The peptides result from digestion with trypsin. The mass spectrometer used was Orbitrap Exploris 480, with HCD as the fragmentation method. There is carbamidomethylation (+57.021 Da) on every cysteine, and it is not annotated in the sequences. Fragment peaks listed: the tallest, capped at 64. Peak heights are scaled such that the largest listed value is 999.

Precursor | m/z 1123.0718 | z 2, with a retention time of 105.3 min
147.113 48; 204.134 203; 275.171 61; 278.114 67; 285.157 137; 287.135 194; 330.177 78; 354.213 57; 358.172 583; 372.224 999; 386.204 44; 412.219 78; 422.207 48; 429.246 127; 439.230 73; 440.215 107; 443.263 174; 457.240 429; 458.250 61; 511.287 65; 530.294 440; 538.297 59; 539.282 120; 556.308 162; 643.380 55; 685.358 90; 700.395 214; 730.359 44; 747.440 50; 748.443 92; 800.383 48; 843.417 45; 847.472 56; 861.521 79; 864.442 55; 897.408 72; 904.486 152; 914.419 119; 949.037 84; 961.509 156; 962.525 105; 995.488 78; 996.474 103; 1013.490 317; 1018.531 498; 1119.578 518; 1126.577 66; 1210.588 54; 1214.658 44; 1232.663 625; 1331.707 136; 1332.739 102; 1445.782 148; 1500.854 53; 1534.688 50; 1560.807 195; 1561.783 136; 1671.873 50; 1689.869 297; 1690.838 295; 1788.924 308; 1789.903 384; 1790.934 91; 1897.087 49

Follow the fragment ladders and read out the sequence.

The precursor, m/z 1123.0718 with charge state 2+, has neutral mass 2244.129 Da.

y series (read from the C-terminus; start 19.018, water plus a proton):
y1 147.113: +128.095 = K
y2 204.134: +57.021 = G
y3 275.171: +71.037 = A
y4 372.224: +97.053 = P
y5 443.263: +71.039 = A
y6 530.294: +87.031 = S
y7 643.380: +113.086 = L/I
y8 700.395: +57.015 = G
y9 847.472: +147.077 = F
y10 904.486: +57.014 = G
y11 961.509: +57.023 = G
y12 1018.531: +57.022 = G
y13 1119.578: +101.047 = T
y14 1232.663: +113.085 = L/I
y16 1445.782: +213.119 = a gap, perhaps G + R, or N + V
y17 1560.807: +115.025 = D
y19 1788.924: +228.117 = a gap, perhaps D + L/I, or E + V
What remains between the final y ion and the whole peptide (MH+)? 456.21 = unidentified residues

b fragments, read from the N-terminus, starting with one proton (1.007):
b 287.135: +286.128 = unidentified residues
b 358.172: +71.037 = A
b 457.240: +99.068 = V
b 556.308: +99.068 = V
b 685.358: +129.050 = E
b 800.383: +115.025 = D
b 914.419: +114.036 = N
b 1013.490: +99.071 = V
b 1126.577: +113.087 = L/I

So far the sequence reads {286.128}AVVEDNVLTGGGFGLSAPAGK, with masses in place of the unread parts. L = Leu or Ile.

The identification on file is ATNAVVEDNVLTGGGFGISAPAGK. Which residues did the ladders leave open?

286.128: ATN, 286.128 by calculation
Calculated mass 2244.139 Da; observed 2244.129 Da.

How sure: firm, 99%
Ions assigned:
147.11	y1
204.13	y2
275.17	y3
372.22	y4
443.26	y5
530.29	y6
643.38	y7
700.40	y8
847.47	y9
904.49	y10
961.51	y11
1018.53	y12
1119.58	y13
1232.66	y14
1445.78	y16
1560.81	y17
1788.92	y19
287.14	b3
358.17	b4
457.24	b5
556.31	b6
685.36	b7
800.38	b8
914.42	b9
1013.49	b10
1126.58	b11
354.21	y4-H2O
1214.66	y14-H2O
439.23	b5-H2O
440.22	b5-NH3
538.30	b6-H2O
539.28	b6-NH3
995.49	b10-H2O
996.47	b10-NH3
1210.59	b12-NH3
330.18	a4
429.25	a5
285.16	int. NAV
386.20	int. TNAV